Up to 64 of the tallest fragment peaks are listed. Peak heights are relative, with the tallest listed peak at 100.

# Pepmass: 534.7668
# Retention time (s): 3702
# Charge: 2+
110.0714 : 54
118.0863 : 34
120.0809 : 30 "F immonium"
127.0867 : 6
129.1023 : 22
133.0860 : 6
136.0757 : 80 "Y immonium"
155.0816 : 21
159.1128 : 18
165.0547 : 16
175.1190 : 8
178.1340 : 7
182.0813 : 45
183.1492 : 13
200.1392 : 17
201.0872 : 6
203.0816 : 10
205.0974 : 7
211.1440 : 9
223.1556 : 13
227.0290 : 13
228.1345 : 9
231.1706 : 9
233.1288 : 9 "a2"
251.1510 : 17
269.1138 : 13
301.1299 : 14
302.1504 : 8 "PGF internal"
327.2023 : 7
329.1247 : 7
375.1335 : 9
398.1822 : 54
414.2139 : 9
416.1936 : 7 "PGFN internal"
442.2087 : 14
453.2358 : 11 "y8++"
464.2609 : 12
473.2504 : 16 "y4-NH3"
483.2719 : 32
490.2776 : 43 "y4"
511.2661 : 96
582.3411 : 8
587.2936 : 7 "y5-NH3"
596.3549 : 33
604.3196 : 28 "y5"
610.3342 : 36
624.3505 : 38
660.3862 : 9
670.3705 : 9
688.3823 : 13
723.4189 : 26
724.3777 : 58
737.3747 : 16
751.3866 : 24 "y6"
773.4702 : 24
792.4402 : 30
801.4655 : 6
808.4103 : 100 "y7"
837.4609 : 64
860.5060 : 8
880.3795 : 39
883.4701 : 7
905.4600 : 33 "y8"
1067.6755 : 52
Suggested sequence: YPGFNPFRA
ID confidence: 0.99
Also possible: -
Mods: none; Chemical formula: C52H69N13O12; Share of listed intensity explained: 26%; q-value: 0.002; Protein match: Transmembrane protein 131-like (TMEM131L, A2VDJ0); Residues: 1572-1580; Order not shown by the fragments: P6-A9

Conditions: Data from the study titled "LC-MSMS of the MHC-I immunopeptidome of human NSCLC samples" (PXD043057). Taxonomy: Homo sapiens. Enzyme field: none; sample not digested. Measured on orbitrap.